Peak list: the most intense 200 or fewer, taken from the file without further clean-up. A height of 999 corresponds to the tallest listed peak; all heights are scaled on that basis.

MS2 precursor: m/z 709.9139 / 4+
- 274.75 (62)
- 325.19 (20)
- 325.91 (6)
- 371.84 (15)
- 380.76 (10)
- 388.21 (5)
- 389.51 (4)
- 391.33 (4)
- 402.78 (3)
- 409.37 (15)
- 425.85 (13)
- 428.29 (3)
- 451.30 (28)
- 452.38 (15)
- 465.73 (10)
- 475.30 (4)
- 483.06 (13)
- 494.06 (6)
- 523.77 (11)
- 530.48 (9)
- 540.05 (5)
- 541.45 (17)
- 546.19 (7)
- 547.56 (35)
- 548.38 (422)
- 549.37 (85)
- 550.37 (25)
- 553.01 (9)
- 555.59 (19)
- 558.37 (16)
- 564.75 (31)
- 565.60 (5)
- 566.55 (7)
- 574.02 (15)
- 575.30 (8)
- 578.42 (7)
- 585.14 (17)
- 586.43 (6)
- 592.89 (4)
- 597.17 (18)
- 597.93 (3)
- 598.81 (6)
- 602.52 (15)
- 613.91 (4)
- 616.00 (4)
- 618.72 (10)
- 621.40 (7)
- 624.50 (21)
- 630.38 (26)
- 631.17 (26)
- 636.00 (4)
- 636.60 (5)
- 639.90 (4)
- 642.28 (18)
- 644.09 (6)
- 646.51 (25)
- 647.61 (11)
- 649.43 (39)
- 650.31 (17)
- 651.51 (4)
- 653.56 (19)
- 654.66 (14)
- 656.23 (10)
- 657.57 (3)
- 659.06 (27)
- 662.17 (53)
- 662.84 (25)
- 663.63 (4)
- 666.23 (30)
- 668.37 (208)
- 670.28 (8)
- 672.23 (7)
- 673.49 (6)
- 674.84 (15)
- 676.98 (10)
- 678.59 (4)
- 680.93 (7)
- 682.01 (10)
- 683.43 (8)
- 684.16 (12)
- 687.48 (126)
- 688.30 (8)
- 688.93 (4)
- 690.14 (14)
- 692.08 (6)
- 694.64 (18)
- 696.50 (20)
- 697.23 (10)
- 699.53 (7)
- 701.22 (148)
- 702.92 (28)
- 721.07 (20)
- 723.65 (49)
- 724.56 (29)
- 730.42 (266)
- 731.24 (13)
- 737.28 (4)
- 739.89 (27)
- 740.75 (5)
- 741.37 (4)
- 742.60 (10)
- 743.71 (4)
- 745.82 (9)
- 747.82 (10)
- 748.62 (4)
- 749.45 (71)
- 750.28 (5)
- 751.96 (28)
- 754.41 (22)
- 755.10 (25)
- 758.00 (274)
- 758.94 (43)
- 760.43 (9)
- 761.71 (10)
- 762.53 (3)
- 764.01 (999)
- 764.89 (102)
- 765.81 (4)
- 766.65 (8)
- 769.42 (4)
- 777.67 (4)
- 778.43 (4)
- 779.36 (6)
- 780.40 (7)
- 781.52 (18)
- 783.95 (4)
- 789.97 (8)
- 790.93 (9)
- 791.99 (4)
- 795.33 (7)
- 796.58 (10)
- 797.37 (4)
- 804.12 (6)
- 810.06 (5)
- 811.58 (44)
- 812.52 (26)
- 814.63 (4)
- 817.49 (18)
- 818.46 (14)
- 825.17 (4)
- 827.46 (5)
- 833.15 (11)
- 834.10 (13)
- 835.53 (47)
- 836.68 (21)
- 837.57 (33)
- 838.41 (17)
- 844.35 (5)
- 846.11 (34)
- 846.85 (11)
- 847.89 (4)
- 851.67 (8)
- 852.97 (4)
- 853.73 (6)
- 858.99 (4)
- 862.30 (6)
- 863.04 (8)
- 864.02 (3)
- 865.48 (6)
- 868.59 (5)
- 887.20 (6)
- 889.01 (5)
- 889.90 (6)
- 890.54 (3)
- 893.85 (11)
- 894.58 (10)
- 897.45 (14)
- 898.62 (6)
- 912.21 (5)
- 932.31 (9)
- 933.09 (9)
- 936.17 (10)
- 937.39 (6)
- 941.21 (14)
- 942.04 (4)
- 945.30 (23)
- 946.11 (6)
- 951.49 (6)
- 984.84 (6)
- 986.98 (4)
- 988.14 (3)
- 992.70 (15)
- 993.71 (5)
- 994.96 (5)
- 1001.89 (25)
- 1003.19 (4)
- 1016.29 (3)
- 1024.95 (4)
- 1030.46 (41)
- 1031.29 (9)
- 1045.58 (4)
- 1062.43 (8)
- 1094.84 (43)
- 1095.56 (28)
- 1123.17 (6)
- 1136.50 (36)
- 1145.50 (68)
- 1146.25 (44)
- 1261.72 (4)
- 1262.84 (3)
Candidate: [TMTpro]-K[TMTpro]IPVFHN[Deamidated]GSTPTLGETPK[TMTpro] (prob. 95%)
Modified residues: a TMTpro tag on the N-terminus, a TMTpro tag on K1, deamidation on N7 and a TMTpro tag on K18
Precursor mass error: -1.8 ppm
Bond coverage: 7 of 17
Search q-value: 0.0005
Organism: Homo sapiens
Observed mass: 2835.626 Da
Fragment assignments: y2(2+) at 274.75, y3(2+) at 325.19, y1 at 451.30, y2 at 548.38, y2 iso1 at 549.37, y3 at 649.43, y3 iso1 at 650.31, y10(2+) or b13(3+) at 668.37, y11-H2O(2+) or b14(3+) at 687.48, b7(2+) at 723.65, b15(3+) at 730.42, b8(2+) at 751.96, b16-H2O(3+) at 758.00, b16(3+) at 764.01, y5 at 835.53, y5 iso1 at 836.68, b10(2+) at 846.11, b13(2+) at 1001.89, b15(2+) at 1094.84

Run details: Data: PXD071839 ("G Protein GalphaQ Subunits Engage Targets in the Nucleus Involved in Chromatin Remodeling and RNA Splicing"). The analysed material came from Homo sapiens. Experimental condition: strain: HEK293A; material: cells; extract: streptavidin pulldown of biotinylated proteins; multiplexed conditions: Galphaq(Q209L)-TurboID, Galphaq(wild type)-TurboID, TurboID-CaaX control. Digested with trypsin. How were the spectra acquired? On Orbitrap Fusion, using CID. Fragments were measured at unit resolution, so match them within 0.5 m/z.